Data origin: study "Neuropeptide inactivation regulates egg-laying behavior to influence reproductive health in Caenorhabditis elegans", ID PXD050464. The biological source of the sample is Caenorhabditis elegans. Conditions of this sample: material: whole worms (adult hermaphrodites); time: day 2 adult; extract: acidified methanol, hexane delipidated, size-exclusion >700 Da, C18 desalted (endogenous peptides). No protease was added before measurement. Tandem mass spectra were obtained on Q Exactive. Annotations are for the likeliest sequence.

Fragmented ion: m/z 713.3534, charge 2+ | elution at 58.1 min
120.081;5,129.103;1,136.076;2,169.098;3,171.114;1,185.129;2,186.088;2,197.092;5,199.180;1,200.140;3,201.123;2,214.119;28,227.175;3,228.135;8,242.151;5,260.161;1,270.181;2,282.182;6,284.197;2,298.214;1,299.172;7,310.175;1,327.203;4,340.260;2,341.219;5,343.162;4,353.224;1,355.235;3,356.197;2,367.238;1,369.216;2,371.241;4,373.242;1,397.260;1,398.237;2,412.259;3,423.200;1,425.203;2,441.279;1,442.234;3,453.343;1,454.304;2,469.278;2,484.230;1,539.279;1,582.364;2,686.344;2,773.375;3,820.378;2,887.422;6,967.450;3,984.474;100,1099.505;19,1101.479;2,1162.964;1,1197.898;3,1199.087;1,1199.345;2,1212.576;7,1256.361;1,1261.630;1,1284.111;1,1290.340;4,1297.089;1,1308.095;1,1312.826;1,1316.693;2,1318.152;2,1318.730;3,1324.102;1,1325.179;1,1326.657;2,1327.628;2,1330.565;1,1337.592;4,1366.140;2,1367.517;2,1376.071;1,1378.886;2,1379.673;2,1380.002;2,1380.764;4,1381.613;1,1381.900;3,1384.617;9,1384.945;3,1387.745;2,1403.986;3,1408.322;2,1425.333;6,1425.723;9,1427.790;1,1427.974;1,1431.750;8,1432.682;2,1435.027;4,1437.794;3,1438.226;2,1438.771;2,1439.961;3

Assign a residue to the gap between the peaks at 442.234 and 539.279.
Gap: 97.045 | Match: proline (P) | Residue mass: 97.053

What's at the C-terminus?
F = phenylalanine.

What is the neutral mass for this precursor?
The m/z less the proton mass (1.00728), all multiplied by 2, is 1424.692 Da.

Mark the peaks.
imm. F at 120.081; b2-NH3 at 197.092; int. NL-CO at 200.140; b2 at 214.119; int. NL at 228.135; b3-NH3 at 310.175; b3 at 327.203; int. NLD at 343.162; b4-NH3 at 425.203; b4 at 442.234; y8-NH3^2 at 484.230; b5 at 539.279; y5 at 686.344; y6 at 773.375; b8 at 887.422; y8-NH3 at 967.450; y8 at 984.474; y9 at 1099.505; y10 at 1212.576

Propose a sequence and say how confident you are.
1. VNLDPNSFRMSF-[-0.9840]	0.99